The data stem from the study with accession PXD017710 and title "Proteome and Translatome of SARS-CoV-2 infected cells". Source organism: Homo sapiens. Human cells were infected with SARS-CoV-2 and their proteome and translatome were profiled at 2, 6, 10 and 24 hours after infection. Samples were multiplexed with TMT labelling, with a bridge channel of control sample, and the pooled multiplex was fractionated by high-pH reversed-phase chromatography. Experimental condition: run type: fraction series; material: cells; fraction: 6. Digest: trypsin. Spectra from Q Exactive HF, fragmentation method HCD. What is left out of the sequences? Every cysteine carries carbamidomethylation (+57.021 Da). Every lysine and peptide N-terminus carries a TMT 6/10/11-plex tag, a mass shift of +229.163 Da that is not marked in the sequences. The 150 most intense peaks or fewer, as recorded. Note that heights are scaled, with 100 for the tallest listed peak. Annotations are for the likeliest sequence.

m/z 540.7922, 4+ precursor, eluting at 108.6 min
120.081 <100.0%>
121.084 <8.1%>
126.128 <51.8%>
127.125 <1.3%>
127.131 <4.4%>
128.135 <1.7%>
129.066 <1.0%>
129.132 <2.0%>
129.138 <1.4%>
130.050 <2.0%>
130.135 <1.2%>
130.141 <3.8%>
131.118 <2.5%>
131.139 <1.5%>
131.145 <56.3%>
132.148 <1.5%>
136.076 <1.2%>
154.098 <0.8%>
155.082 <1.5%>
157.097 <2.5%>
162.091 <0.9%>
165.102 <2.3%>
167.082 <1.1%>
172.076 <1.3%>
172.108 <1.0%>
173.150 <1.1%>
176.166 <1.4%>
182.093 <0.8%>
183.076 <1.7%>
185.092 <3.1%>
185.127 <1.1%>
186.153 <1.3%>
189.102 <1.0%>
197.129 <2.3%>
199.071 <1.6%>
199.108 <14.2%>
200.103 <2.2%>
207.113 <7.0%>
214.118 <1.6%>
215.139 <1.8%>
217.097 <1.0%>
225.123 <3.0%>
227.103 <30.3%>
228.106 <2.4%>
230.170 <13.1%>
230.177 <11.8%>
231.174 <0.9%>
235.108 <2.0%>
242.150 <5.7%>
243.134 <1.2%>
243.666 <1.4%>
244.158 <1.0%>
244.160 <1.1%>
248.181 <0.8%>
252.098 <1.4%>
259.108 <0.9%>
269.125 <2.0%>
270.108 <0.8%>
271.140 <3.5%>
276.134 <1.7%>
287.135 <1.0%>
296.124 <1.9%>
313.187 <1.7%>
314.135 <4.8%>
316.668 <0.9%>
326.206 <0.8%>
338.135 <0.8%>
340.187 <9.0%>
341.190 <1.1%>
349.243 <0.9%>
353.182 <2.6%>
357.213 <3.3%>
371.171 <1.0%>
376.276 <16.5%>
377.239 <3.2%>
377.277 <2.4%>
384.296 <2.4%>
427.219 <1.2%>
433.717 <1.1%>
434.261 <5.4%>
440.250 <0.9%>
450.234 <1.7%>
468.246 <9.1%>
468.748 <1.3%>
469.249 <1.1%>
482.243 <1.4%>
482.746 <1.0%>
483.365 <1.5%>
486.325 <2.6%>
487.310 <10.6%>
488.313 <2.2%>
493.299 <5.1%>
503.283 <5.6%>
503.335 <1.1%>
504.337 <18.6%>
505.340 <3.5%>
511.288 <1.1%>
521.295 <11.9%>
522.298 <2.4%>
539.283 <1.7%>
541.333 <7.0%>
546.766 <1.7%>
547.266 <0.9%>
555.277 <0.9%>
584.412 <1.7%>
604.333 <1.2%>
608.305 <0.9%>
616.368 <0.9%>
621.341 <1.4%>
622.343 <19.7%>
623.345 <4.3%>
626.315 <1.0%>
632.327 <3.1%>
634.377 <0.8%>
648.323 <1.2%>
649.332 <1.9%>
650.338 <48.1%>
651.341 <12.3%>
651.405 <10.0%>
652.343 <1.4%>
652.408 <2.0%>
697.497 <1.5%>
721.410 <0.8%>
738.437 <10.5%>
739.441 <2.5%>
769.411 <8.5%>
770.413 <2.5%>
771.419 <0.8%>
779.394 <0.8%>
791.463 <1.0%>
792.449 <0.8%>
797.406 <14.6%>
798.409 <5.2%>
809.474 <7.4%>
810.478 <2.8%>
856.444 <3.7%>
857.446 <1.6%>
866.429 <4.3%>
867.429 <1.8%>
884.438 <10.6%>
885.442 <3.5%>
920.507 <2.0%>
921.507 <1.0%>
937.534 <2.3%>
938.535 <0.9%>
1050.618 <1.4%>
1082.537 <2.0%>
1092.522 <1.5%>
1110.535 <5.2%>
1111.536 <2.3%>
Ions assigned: 120.08 is imm(F) | 131.15 is reporter ion | 126.13 is reporter ion | 650.34 is b4 | 227.10 is int(PE) | 622.34 is a4 | 504.34 is y2 | 376.28 is y1 | 797.41 is b5 | 199.11 is int(PE-CO) | 230.17 is whole tag | 651.34 is b4 M+1 | 521.30 is b3 | 884.44 is b6 | 487.31 is y2-NH3 | 738.44 is y4 | 651.41 is y3 | 468.25 is int(PELQ) | 340.19 is int(PEL) | 769.41 is a5 | 121.08 is imm(F) M+1 | 809.47 is y5 | 207.11 is int(FS-CO) | 242.15 is int(LQ) | 503.28 is b3-H2O | 434.26 is b2 | 1110.54 is b8 | 798.41 is b5 M+1 | 493.30 is a3 | 314.14 is int(SPE) | 127.13 is reporter ion | 623.35 is a4 M+1 | 866.43 is b6-H2O | 130.14 is reporter ion | 856.44 is a6 | 885.44 is b6 M+1 | 505.34 is y2 M+1 | 377.24 is b1 | 632.33 is b4-H2O | 185.09 is int(SP) | 225.12 is int(EL-H2O) | 810.48 is y5 M+1 | 486.33 is y2-H2O | 739.44 is y4 M+1 | 770.41 is a5 M+1 | 157.10 is int(SP-CO) | 377.28 is y1 M+1 | 228.11 is int(PE) M+1 | 522.30 is b3 M+1 | 937.53 is y6 | 1111.54 is b8 M+1 | 488.31 is y2-NH3 M+1 | 200.10 is int(QA) | 920.51 is y6-NH3 | 1082.54 is a8 | 652.41 is y3 M+1 | 235.11 is int(FS) | 129.13 is reporter ion | 269.13 is int(QAS-H2O) | 296.12 is int(SPE-H2O) | 867.43 is b6-H2O M+1 | 215.14 is int(EL-CO) | 539.28 is int(PELQA) | 128.14 is reporter ion | 276.13 is int(FQ) | 313.19 is int(LQA) | 857.45 is a6 M+1 | 132.15 is reporter ion M+1 | 1092.52 is b8-H2O | 131.14 is reporter ion | 1050.62 is y7 | 129.14 is reporter ion | 652.34 is b4 M+2 | 127.13 is reporter ion | 243.13 is int(EL) | 427.22 is int(SPEL) | 130.14 is reporter ion | 167.08 is int(SP-H2O) | 341.19 is int(PEL) M+1 | 469.25 is int(PELQ) M+1 | 244.16 is y2-NH3++ | 287.14 is int(QAS) | 626.32 is int(PELQAS) | 172.11 is int(QA-CO) | 791.46 is y5-H2O | 217.10 is int(FS-H2O) | 921.51 is y6-NH3 M+1 | 349.24 is a1 | 938.54 is y6 M+1 | 231.17 is whole tag M+1 | 634.38 is y3-NH3 | 779.39 is b5-H2O | 771.42 is a5 M+2 | 792.45 is y5-NH3 | 721.41 is y4-NH3 | 326.21 is y3++
Suggested sequence: FGSEFSPELQASFQK (confidence 99%)
Elemental formula: C94[13C]8H152N20[15N]2O29 | Mass error: +4.3 ppm | Explained intensity: 88% | Backbone bonds with an ion: 13 of 14 | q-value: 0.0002 | Species: Bos taurus | Neutral mass: 2159.140 Da | Stretches of unproven order: P7-E8